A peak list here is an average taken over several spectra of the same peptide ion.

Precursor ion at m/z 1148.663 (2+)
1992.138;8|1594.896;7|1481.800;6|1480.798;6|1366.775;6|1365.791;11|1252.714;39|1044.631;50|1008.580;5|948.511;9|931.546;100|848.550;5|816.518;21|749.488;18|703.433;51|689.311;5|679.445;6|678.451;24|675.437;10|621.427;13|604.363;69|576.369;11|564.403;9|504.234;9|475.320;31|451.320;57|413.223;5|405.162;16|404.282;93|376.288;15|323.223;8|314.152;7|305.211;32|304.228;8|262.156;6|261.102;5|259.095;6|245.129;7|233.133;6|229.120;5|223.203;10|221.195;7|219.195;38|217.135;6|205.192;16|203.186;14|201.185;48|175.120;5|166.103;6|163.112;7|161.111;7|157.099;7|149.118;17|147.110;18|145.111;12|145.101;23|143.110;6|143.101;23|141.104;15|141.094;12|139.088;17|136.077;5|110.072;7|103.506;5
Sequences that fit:
1) (itraq8)-VAEVIDIPFC(cam)VAGGIK(itraq8) (0.99)
Monoisotopic mass: 2295.3122 Da
Order not fixed by the main ion series: P8-F9
Peaks accounted for: 217.135 int PF-CO; 229.120 int EV; 245.129 int PF; 305.211 tag ion; 376.288 a1+; 404.282 b1+; 405.162 int PFC(cam); 451.320 y1+; 475.320 b2+; 504.234 int PFC(cam)V; 564.403 y2+; 576.369 a3+; 604.363 b3+; 621.427 y3+; 675.437 a4+; 678.451 y4+; 679.445 y4+ M+1; 703.433 b4+; 749.488 y5+; 816.518 b5+; 848.550 y6+; 931.546 b6+; 1008.580 y7+; 1044.631 b7+; 1252.714 y9+; 1365.791 y10+; 1366.775 y10+ M+1

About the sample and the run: Sample from Escherichia coli. Precursors were fragmented using HCD.